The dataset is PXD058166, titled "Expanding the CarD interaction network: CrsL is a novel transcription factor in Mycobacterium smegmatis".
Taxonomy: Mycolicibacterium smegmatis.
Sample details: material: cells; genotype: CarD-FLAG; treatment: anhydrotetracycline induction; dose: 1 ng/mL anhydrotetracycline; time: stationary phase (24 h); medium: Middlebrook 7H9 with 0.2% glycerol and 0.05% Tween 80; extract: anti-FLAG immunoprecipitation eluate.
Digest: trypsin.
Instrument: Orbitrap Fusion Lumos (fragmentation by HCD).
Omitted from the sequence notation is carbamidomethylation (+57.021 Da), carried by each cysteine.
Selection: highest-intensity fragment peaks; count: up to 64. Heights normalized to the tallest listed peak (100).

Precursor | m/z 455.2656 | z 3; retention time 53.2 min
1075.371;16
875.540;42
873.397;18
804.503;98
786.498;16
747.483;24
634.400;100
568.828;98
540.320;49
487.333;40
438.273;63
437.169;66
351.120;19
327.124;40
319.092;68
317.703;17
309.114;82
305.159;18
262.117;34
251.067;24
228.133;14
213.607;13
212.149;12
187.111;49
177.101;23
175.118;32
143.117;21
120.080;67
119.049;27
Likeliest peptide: GGLGGFAGLFALKR (prob. 0.99)
Mass error: -1.6 ppm
Source protein: Phosphoribosylformylglycinamidine cyclo-ligase (purM, A0R4D8)
Location: 46-59
Organism: Mycolicibacterium smegmatis
Ion assignments: {"imm(F)": 120.08, "y1": 175.12, "b3": 228.13, "int. GGF": 262.12, "y5 2+": 317.70, "y8 2+": 438.27, "y4": 487.33, "y10 2+": 540.32, "y11 2+": 568.83, "y5": 634.40, "y6": 747.48, "y7": 804.50, "y8": 875.54}